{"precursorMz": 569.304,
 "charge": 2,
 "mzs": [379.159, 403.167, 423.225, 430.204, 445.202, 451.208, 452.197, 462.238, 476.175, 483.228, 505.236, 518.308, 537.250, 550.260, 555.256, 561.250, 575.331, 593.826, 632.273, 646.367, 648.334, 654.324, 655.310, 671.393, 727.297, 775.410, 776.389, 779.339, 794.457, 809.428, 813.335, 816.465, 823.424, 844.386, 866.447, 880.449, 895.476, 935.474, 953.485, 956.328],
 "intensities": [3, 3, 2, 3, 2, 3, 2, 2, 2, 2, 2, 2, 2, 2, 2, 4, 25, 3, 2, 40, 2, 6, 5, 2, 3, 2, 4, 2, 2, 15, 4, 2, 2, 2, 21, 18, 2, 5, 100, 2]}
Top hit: AISGYAGFVPR
P(correct): 99%
Alternatives: n/a
Elemental formula: C53H80N14O14
Calculated monoisotopic mass: 1136.5978 Da
Bonds covered: 6 of 10
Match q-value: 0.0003
Taxon: Mus musculus
Peak assignments:
953.485,y9
646.367,y6
575.331,y5
866.447,b9
809.428,y7
935.474,y9-H2O
379.159,int SGYA
518.308,y4

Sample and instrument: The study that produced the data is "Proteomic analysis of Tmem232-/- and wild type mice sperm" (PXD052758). This sample is of Mus musculus origin. Sample conditions: material: sperm from caudal epididymis; time: 8 weeks old; multiplexed genotypes: Tmem232 knockout and wild type. Protease for the digest: trypsin. The mass spectrometer used for acquisition was timsTOF Pro. Processing: isotope clusters collapsed and converted to charge 1; other peaks left as measured.